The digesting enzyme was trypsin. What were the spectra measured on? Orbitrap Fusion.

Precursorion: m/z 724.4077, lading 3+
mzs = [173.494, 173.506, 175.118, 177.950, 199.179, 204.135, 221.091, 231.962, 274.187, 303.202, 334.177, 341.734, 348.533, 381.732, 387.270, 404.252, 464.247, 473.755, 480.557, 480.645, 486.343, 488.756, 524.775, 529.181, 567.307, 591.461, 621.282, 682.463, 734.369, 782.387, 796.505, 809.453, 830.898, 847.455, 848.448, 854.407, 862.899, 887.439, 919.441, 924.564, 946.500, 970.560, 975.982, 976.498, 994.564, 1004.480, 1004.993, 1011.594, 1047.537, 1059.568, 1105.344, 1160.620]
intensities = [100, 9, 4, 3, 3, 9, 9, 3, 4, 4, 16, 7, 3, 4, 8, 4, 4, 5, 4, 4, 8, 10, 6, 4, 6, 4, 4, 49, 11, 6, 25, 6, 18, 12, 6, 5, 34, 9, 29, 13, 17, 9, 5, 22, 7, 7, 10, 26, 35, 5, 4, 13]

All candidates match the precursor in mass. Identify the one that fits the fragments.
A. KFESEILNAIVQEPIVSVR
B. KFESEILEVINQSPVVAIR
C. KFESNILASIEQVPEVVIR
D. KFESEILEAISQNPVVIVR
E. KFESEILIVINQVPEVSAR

Option D, KFESEILEAISQNPVVIVR.

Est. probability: 99%
Fragment assignments:
- y_1, 175.118
- y_2, 274.187
- y_3, 387.270
- y_4, 486.343
- y_6, 682.463
- y_6++, 341.734
- y_7, 796.505
- y_8, 924.564
- y_9, 1011.594
- b_5, 621.282
- b_6, 734.369
- b_7, 847.455
- b_8, 976.498
- b_8++, 488.756
- b_9, 1047.537
- b_10, 1160.620
- y_9-NH3, 994.564
Probable co-eluting peptide: YGIIC(cm)M(ox)EDLIHEIYTVGK (3+, m/z 724.35): y_2 204.135, b_2 221.091, y_3 303.202, b_3 334.177, y_4 404.252, y_8 946.500